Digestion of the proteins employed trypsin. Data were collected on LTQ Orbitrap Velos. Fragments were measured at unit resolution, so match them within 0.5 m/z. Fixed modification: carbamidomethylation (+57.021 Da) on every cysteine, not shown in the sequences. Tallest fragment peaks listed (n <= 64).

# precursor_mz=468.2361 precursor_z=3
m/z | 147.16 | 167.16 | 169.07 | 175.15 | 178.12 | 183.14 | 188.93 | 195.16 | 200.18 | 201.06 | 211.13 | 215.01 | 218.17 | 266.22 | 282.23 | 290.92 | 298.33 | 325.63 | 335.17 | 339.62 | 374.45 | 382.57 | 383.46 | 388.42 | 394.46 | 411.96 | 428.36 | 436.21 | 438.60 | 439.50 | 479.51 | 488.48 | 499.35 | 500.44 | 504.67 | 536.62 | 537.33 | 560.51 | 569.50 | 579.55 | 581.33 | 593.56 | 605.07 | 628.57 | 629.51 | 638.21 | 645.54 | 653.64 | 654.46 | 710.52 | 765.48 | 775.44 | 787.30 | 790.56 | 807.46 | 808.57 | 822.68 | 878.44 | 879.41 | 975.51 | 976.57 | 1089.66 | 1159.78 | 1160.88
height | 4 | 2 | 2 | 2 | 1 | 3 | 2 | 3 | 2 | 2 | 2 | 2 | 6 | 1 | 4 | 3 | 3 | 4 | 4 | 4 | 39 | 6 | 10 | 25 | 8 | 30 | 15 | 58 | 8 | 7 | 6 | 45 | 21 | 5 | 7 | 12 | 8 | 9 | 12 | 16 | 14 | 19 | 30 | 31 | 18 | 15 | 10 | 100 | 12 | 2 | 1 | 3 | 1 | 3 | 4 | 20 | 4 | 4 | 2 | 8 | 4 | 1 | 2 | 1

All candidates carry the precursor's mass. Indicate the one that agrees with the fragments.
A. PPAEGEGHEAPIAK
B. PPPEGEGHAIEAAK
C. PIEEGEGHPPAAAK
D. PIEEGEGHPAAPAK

PPAEGEGHEAPIAK, choice A. b and y ions with a match: 24 for A, 9 for B, 8 for C and 8 for D.

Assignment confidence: 99%
Annotation: 147.16 is y_1; 195.16 is b_2; 218.17 is y_2; 266.22 is b_3; 383.46 is y_7 2+; 388.42 is b_8 2+; 411.96 is y_8 2+; 428.36 is y_4; 436.21 is y_13 3+; 488.48 is b_10 2+; 499.35 is y_5; 500.44 is y_5 isotope; 536.62 is b_11 2+; 560.51 is y_11-H2O 2+; 569.50 is y_11 2+; 581.33 is b_6; 593.56 is b_12 2+; 605.07 is y_12 2+; 628.57 is y_6; 638.21 is b_7; 653.64 is y_13 2+; 765.48 is y_7; 775.44 is b_8; 975.51 is b_10; 976.57 is b_10 isotope